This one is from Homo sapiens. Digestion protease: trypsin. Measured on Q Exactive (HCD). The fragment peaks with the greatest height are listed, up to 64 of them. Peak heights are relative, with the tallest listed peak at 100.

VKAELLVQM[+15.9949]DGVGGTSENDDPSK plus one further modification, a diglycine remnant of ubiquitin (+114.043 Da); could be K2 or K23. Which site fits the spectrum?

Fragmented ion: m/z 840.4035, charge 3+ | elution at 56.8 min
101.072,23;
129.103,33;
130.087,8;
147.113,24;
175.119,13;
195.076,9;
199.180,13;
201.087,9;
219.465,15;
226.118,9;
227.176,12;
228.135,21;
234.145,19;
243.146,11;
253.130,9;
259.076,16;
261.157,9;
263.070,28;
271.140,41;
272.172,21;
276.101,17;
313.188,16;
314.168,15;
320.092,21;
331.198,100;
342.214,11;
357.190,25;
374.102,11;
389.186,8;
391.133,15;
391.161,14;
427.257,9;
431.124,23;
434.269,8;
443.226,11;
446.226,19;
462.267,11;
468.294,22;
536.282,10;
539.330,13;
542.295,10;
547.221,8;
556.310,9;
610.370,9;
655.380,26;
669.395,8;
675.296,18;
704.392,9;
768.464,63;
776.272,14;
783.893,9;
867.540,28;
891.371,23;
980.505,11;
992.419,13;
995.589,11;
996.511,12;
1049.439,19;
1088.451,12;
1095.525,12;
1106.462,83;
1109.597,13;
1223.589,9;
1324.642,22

The modification is placed on K2, which gives VK[+114.0429]AELLVQM[+15.9949]DGVGGTSENDDPSK. Evidence: y(3) at 331.198, b(6) at 768.464 and b(7) at 867.540. Fits K2. Does not fit K23.

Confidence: 99%
Annotated peaks:
101.07 → immonium Q
129.10 → y(1)-18
130.09 → y(1)-17
147.11 → y(1)
199.18 → internal-LL-28
201.09 → internal-AE
227.18 → internal-LL
228.14 → internal-VQ
234.15 → y(2)
263.07 → internal-M[+15.9949]D
271.14 → internal-GVGG
276.10 → internal-QM[+15.9949]
313.19 → y(3)-18
314.17 → y(3)-17
320.09 → internal-M[+15.9949]DG
331.20 → y(3)
342.21 → b(2)
427.26 → internal-AELL
434.27 → b(7)^2
443.23 → internal-K[+114.0429]AE
446.23 → y(4)
542.30 → b(4)
556.31 → internal-K[+114.0429]AEL
655.38 → b(5)
675.30 → y(6)
768.46 → b(6)
867.54 → b(7)
891.37 → y(8)
992.42 → y(9)
995.59 → b(8)
1049.44 → y(10)
1088.45 → y(11)-18
1106.46 → y(11)